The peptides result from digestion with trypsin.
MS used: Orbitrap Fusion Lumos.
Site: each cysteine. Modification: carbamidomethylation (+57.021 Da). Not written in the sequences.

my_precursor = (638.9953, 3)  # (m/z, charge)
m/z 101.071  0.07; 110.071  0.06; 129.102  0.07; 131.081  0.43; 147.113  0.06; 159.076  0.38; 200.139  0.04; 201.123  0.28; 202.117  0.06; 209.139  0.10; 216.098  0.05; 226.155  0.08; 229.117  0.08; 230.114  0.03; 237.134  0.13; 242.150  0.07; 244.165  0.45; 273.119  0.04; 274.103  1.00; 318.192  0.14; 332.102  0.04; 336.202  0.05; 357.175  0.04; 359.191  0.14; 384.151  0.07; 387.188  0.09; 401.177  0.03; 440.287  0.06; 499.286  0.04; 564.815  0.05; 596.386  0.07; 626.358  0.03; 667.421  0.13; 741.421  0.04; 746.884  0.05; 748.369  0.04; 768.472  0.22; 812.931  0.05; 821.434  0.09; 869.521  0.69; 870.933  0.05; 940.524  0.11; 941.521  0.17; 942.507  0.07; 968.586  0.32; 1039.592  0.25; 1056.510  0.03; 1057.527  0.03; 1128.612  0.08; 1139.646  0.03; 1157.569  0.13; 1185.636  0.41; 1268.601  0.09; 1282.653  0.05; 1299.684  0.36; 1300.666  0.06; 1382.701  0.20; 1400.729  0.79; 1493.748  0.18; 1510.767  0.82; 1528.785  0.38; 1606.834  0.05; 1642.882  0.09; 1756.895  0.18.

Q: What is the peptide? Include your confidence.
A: SADLQTNGCVTTARPVPK (confidence 0.99)

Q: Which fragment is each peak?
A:
mz,ion
274.103,b3
1510.767,y14-H2O
1400.729,y13
869.521,y8
244.165,y2
131.081,a2
1185.636,y11
1528.785,y14
159.076,b2
1299.684,y12
968.586,y9
201.123,int(VT)
768.472,y7
1382.701,y13-H2O
1756.895,y16
359.191,a4
667.421,y6
387.188,b4
821.434,y15^2+
1128.612,y10
229.117,int(DL)
226.155,y2-H2O
596.386,y5
129.102,y1-H2O
242.150,int(LQ)
101.071,Q immonium
440.287,y4
202.117,int(QT-CO)
147.113,y1
564.815,y10^2+
216.098,int(TN)
812.931,y15-NH3^2+
1282.653,y12-NH3
357.175,int(DLQ)
273.119,int(TNG)
332.102,int(NGC)
401.177,int(QTNG)
230.114,int(QT)

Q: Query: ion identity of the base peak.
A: Assignment for m/z 274.103: b3, i.e. the first 3 residues (SAD), charge 1+.

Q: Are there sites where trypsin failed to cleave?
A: No, none.

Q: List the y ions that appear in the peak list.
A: y1, y2, y4, y5, y6, y7, y8, y9, y10, y11, y12, y13, y14, y15 and y16.